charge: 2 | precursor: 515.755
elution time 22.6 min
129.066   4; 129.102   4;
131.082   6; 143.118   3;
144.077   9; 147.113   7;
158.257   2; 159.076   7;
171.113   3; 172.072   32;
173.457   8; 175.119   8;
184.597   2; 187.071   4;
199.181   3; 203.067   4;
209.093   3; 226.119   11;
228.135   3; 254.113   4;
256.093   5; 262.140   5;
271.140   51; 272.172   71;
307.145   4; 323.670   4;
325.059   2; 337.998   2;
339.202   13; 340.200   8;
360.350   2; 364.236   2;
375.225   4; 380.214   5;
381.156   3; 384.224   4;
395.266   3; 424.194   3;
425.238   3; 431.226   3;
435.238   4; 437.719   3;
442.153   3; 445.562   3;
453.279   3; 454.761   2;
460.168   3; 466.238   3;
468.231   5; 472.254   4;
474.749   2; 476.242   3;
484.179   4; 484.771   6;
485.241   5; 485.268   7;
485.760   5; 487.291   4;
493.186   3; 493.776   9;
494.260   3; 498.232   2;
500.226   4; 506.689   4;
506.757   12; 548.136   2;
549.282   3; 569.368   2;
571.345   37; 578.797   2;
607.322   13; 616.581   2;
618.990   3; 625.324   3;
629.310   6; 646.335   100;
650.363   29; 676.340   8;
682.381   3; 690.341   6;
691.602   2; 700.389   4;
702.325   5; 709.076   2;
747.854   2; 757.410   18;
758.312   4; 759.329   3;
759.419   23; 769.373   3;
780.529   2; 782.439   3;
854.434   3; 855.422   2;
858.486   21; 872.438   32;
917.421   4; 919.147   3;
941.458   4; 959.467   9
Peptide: ASN[Deamidated]GEPVIDK
Assignment confidence: near certain
Not ruled out: none
PTMs: deamidation on N3 | Molecular formula: C43H71N11O18 | Calculated monoisotopic mass: 1029.4979 Da | Intensity explained: 20% | Bond coverage: 8 of 9 | Source protein: Formate dehydrogenase, major subunit (fdnG, A0A916KLL6) | Position in protein: 347-356 | Taxon: Dehalococcoides mccartyi | Neutral mass: 1029.495 Da
Fragment assignments: y1-H2O (129.102); a2 (131.082); y1 (147.113); b2 (159.076); b3-H2O (256.093); y2 (262.140); y3 (375.225); int PVID (425.238); b5-H2O (442.153); b5 (460.168); y5 (571.345); y6-H2O (682.381); y6 (700.389); y7 (757.410); b8 (769.373); y8-H2O (854.434); y8 (872.438); y9-H2O (941.458); y9 (959.467)

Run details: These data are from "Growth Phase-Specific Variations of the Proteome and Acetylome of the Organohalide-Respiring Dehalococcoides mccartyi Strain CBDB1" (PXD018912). Origin (species): Dehalococcoides mccartyi CBDB1. The sample: strain: CBDB1; material: cells; medium: carbonate-buffered synthetic medium with acetate, hydrogen and 1,2,3-trichlorobenzene. Digested with trypsin.